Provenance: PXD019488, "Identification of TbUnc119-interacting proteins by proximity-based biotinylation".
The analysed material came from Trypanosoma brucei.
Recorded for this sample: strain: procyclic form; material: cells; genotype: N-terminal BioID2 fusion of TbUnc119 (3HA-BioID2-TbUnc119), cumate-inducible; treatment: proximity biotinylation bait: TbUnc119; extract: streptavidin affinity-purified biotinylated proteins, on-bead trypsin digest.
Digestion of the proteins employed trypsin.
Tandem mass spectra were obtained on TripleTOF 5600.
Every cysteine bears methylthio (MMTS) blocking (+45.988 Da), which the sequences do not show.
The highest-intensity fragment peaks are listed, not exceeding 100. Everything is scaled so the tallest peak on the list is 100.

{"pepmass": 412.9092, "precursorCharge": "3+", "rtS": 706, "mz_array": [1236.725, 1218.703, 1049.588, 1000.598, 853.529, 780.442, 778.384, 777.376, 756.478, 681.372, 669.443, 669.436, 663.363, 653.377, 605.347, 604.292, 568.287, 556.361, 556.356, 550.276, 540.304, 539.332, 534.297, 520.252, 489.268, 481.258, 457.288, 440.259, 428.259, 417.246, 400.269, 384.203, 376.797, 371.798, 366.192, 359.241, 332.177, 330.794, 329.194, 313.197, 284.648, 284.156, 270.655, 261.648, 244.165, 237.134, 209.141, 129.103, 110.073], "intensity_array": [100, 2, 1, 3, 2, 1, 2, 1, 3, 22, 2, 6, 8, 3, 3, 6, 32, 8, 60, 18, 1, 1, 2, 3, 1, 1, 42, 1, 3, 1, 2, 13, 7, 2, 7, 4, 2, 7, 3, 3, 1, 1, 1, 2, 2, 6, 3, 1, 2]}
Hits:
1) HVFPSIVGRPK	fairly high, 90%
Monoisotopic mass: 1235.7139 Da | Error: -6.5 ppm | Matched intensity: 83% | Cleavages seen: 8 of 10 | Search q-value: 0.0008
Labelled peaks: y2+ (244.17), y3+ (400.27), y4+ (457.29), y5+ (556.36), y6+ (669.44), y7+ (756.48), y8+ (853.53), y9+ (1000.60), b2+ (237.13), b3+ (384.20), b4+ (481.26), b5+ (568.29), b5++ (284.65), b6+ (681.37), b7+ (780.44), y1-H2O+ (129.10), y4-NH3+ (440.26), y5-NH3+ (539.33), b3-H2O+ (366.19), b5-H2O+ (550.28), b6-H2O+ (663.36), a2+ (209.14), a6+ (653.38), precursor+ (1236.73), int VGR (313.20), H immonium (110.07)